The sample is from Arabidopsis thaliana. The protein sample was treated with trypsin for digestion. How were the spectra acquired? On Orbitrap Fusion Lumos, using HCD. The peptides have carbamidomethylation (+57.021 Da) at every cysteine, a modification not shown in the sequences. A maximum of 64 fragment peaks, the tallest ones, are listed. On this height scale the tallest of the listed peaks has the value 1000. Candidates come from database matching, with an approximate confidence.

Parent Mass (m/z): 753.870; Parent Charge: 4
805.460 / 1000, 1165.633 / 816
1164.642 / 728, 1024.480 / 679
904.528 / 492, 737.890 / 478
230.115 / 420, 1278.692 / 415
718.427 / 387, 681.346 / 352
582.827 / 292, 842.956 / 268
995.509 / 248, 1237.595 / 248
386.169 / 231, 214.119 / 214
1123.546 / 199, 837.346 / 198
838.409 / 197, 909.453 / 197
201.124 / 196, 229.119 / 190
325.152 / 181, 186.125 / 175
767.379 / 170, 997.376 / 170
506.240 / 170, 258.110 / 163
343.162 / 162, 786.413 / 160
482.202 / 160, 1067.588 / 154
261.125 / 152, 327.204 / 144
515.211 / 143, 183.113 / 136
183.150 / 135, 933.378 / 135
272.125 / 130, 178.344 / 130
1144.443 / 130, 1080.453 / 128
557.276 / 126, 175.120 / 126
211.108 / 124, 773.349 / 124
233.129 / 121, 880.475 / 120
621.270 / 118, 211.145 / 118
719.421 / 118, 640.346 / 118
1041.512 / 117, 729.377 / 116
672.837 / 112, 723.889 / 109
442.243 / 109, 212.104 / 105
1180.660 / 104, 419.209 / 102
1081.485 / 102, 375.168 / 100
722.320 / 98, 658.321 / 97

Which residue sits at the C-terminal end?
That is arginine (R).

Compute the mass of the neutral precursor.
3011.451 Da = 4 × (m/z − 1.00728).

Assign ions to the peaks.
175.120 y1 +R | 419.209 y3 +PM(ox) | 506.240 y4 +S | 621.270 y5 +D | 722.320 y6 +T | 837.346 y7 +D | 997.376 y8 +C | 1144.443 y9 +F | 482.202 b4 | 681.346 b13(2+) | 737.890 b14(2+) +I | 786.413 b15(2+) +P | 842.956 b16(2+) +I | 442.243 y4-64 | 658.321 y6-64 | 773.349 y7-64 | 933.378 y8-64 | 1080.453 y9-64 | 672.837 b13-17(2+) | 729.377 b14-17(2+)

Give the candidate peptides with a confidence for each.
TDHQPIKEGALGNIPIIAFCDTDSPM(ox)R (prob. 0.99)